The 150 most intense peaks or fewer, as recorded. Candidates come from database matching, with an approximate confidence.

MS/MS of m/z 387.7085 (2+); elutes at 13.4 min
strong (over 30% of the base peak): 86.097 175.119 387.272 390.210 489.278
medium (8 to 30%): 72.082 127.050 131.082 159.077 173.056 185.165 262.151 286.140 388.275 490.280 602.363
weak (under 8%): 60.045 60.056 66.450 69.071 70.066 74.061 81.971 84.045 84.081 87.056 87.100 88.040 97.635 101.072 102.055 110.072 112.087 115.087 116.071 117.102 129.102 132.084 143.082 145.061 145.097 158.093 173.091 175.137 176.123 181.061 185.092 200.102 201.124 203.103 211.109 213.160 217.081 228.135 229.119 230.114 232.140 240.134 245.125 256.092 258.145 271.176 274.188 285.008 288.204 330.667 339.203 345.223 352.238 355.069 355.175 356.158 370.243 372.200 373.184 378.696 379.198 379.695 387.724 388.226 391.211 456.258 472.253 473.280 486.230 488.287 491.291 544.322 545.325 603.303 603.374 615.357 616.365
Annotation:
60.045	immonium S
72.082	immonium V
84.045	immonium Q-17
86.097	immonium L/I
87.100	immonium L/I isotope
88.040	immonium D
101.072	immonium Q
112.087	immonium R-17
145.061	a2
158.093	y1-17
173.056	b2
175.119	y1
176.123	y1 isotope
185.165	internal IV-28
201.124	internal DI-28
213.160	internal IV
228.135	internal VQ
229.119	internal DI
245.125	y2-17
258.145	a3
262.151	y2
286.140	b3
372.200	y3-18
373.184	y3-17
379.198	p-17(2+)
379.695	p-17(2+) isotope
390.210	y3
391.211	y3 isotope
472.253	y4-17
489.278	y4
490.280	y4 isotope
602.363	y5
Leading candidate: GDIVQSR (0.99)
Mass error: -0.9 ppm
Precursor neutral mass: 773.402 Da
Order taken from the database: G1-D2

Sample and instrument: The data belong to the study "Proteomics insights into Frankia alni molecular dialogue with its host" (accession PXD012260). The sample material stems from Frankia alni ACN14a. Recorded for this sample: strain: ACN14a. The digest was prepared with trypsin. The measurements were made on Q Exactive.